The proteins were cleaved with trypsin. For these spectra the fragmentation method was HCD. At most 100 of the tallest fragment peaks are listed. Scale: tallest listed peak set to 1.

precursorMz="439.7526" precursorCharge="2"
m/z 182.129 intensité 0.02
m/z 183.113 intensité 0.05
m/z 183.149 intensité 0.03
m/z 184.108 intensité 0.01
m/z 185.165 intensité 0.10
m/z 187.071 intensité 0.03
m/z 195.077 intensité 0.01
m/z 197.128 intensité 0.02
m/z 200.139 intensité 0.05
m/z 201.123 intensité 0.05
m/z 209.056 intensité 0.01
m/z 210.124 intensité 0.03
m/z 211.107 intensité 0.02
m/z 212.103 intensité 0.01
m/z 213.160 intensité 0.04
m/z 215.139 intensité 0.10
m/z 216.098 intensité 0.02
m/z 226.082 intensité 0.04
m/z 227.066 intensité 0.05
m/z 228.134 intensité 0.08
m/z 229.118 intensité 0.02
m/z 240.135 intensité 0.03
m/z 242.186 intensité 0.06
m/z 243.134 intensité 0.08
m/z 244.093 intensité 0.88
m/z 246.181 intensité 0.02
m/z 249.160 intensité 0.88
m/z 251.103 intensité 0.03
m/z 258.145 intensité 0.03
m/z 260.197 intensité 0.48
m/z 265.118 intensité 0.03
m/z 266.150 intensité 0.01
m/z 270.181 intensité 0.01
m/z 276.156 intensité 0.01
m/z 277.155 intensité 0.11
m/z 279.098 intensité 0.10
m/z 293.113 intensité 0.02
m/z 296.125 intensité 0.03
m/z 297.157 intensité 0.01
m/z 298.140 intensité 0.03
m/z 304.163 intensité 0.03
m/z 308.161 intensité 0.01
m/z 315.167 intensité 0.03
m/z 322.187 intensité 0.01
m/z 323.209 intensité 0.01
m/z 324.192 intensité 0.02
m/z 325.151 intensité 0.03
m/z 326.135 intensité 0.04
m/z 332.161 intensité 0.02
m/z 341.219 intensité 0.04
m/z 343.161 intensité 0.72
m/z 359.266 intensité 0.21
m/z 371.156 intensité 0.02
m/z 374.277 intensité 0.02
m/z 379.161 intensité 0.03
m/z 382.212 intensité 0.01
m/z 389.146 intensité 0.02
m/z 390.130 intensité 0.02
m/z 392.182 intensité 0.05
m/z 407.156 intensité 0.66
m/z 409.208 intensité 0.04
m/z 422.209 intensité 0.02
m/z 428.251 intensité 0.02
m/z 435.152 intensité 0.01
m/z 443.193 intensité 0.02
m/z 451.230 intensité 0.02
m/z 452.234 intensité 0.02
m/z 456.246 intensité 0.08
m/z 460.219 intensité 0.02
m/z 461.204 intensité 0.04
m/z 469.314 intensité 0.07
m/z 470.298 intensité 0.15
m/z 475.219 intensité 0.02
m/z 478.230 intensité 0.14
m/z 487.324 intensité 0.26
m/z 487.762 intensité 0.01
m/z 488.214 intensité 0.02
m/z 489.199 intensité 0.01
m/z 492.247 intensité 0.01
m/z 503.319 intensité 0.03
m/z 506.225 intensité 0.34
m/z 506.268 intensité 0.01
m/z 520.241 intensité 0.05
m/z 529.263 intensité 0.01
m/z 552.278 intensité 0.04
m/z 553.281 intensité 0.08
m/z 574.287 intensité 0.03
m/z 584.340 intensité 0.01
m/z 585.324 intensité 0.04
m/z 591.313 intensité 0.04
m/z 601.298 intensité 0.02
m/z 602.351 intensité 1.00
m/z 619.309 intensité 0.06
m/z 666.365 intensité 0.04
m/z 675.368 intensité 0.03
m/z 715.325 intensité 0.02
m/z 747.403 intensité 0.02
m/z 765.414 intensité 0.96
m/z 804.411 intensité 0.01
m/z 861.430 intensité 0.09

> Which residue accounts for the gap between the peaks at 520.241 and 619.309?
Gap 99.068: valine (V), residue mass 99.068.

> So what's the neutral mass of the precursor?
Evaluating 2 × (m/z − 1.00728) gives 877.491 Da.

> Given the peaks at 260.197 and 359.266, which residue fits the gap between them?
The step is 99.069; valine (V) has residue mass 99.068 and matches it.

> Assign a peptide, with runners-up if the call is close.
LYDQVIK
ID confidence: 99%

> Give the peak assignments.
185.165: VI-CO internal
200.139: QV-CO internal
213.160: VI internal
216.098: DQ-CO internal
228.134: QV internal
242.186: y2-H2O+
244.093: DQ internal
249.160: a2+
251.103: YD-CO internal
260.197: y2+
277.155: b2+
279.098: YD internal
341.219: QVI internal
343.161: DQV internal
359.266: y3+
392.182: b3+
407.156: YDQ internal
456.246: DQVI internal
469.314: y4-H2O+
470.298: y4-NH3+
487.324: y4+
492.247: a4+
506.225: YDQV internal
520.241: b4+
584.340: y5-H2O+
585.324: y5-NH3+
591.313: a5+
601.298: b5-H2O+
602.351: y5+
619.309: b5+
747.403: y6-H2O+
765.414: y6+